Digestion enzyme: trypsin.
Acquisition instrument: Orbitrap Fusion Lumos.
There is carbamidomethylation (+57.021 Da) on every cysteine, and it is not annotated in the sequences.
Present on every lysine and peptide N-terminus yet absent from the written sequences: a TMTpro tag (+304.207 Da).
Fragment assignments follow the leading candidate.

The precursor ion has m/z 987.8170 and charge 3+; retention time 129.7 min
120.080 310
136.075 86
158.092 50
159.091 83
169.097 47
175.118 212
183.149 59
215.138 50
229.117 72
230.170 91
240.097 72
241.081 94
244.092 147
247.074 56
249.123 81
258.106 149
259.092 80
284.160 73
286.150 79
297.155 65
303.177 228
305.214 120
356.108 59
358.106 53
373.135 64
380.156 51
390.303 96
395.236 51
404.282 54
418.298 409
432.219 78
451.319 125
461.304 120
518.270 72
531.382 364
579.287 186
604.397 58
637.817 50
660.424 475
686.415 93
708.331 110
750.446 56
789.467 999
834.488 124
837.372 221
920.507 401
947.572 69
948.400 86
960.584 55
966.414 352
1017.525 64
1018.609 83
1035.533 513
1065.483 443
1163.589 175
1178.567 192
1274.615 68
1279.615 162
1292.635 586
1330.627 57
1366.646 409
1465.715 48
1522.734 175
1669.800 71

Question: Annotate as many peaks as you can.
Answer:
ion	m/z
imm. F	120.080
y1-NH3	158.092
y1	175.118
int(TL)	215.138
int(VE)	229.117
int(QE-H2O)	240.097
int(EE-H2O)	241.081
int(DQ)	244.092
int(MD)	247.074
int(QE)	258.106
int(EE)	259.092
y2-NH3	286.150
y2	303.177
cleaved tag	305.214
int(DQE)	373.135
a1	390.303
b1	418.298
y3	432.219
b2	531.382
y4	579.287
b3	660.424
y5	708.331
b4	789.467
y6	837.372
b5	920.507
y7-H2O	948.400
y7	966.414
b6-H2O	1017.525
b6	1035.533
y8	1065.483
b7	1163.589
y9	1178.567
b8-H2O	1274.615
y10	1279.615
b8	1292.635
y11	1366.646
y12	1465.715
y13	1522.734
y14	1669.800

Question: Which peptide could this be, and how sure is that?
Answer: LLEEMDQEFGVSTLVEEEFEQR, probability 0.99

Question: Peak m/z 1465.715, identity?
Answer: m/z 1465.715 is labelled y12, which refers to the last 12 residues (VSTLVEEEFEQR), charge 1+.

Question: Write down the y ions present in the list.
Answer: y1, y2, y3, y4, y5, y6, y7, y8, y9, y10, y11, y12, y13 and y14.

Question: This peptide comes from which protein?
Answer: U4/U6.U5 tri-snRNP-associated protein 1 (Sart1, Q9Z315), residues 223 to 244.

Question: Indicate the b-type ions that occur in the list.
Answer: b1, b2, b3, b4, b5, b6, b7 and b8.